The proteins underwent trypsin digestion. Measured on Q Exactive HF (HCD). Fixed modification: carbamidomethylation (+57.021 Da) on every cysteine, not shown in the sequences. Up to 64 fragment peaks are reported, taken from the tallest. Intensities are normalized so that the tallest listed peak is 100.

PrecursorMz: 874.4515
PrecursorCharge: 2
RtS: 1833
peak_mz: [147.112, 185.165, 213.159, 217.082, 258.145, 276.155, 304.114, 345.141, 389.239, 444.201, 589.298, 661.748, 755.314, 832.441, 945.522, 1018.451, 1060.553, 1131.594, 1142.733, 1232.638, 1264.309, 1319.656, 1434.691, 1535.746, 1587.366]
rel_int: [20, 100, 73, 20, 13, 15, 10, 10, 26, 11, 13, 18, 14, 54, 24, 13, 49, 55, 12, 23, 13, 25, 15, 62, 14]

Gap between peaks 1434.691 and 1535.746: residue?
Gap: 101.055 | Match: threonine (T) | Residue mass: 101.048

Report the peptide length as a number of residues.
16 amino acid residues.

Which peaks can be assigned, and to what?
y1+ +K at 147.11 | y2+ +E at 276.16 | y3+ +I at 389.24 | y7+ at 832.44 | y8+ +L at 945.52 | y9+ +D at 1060.55 | y10+ +A at 1131.59 | y11+ +T at 1232.64 | y12+ +S at 1319.66 | y13+ +D at 1434.69 | y14+ +T at 1535.75 | b2+ +IV at 213.16 | y2-H2O+ at 258.15 | a2+ at 185.17 | TD internal at 217.08 | TDS internal at 304.11 | SQE internal at 345.14

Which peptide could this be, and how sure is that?
IVTDSTADLSQEVIEK
Chance of being right: 99%
Alternatives: none close